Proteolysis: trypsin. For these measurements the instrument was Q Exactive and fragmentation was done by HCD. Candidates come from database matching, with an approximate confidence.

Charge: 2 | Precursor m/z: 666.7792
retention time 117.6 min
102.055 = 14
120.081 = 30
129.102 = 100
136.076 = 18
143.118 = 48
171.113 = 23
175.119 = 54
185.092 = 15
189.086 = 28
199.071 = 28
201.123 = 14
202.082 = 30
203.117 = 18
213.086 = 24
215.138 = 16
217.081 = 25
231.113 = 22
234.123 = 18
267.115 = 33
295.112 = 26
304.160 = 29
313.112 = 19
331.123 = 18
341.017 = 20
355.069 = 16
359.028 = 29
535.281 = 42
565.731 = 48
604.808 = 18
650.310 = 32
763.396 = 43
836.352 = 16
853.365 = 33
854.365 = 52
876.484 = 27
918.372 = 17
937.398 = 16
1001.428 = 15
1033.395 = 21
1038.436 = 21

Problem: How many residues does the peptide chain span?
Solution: Its length is 11 residues.

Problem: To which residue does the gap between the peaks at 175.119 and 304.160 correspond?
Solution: Measured gap 129.041 versus residue mass 129.043: a match to glutamate (E).

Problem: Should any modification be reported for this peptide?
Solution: Modified: yes (oxidation on M1).

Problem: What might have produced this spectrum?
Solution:
* M(+15.99)FTTDGSWSER | 0.99

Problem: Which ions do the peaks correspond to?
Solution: 175.119: y1, 267.115: a2, 120.081: Imm-F, 304.160: y2, 295.112: b2, 231.113: b2-CH4SO, 1038.436: y9, 937.398: y8, 836.352: y7, 102.055: Imm-E